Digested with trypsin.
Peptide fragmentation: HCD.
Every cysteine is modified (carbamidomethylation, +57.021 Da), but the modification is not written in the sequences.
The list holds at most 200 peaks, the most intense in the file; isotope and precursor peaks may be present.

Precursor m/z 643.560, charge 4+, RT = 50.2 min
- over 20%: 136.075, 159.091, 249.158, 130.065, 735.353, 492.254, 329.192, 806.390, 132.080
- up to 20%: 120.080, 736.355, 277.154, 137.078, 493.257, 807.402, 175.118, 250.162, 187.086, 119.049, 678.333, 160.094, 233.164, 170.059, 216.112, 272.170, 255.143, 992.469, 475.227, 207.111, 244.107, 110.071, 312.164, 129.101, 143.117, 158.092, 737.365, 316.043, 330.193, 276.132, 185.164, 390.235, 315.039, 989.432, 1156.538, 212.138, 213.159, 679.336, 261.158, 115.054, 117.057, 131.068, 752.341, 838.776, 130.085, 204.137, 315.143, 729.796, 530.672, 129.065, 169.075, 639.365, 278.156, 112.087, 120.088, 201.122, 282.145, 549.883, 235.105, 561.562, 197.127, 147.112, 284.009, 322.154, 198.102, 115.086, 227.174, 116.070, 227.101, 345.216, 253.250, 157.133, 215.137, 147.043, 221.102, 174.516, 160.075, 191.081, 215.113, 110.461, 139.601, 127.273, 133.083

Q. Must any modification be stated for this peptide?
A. No reportable modification.

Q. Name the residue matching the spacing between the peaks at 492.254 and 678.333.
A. Observed difference: 186.079. Matching residue: tryptophan (W). Residue mass: 186.079.

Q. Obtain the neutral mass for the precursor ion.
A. Subtract 1.00728 from the m/z and multiply the result by 4: 2570.211 Da.

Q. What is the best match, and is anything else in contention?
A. YILFQHGGRDTQYWAGWYGPR (99%)

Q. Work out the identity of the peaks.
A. 110.071 imm(H), 112.087 imm(R-NH3), 120.080 imm(F), 129.065 int AG, 136.075 imm(Y), 137.078 imm(Y) iso1, 158.092 y1-NH3, 159.091 imm(W), 160.094 imm(W) iso1, 175.118 y1, 216.112 int GW-CO, 227.174 int IL, 233.164 int LF-CO, 244.107 int GW, 249.158 a2, 250.162 a2 iso1, 255.143 y2-NH3, 261.158 int LF, 272.170 y2, 276.132 int FQ, 277.154 b2, 278.156 b2 iso1, 312.164 y3-NH3, 315.143 int WAG, 329.192 y3, 330.193 y3 iso1, 390.235 b3, 475.227 y4-NH3, 492.254 y4, 493.257 y4 iso1, 678.333 y5, 679.336 y5 iso1, 735.353 y6, 736.355 y6 iso1, 737.365 y6 iso2, 806.390 y7, 992.469 y8

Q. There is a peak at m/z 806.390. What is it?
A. The peak at m/z 806.390 belongs to y7, i.e. the last 7 residues (AGWYGPR), charge 1+.

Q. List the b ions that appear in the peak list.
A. b2 and b3.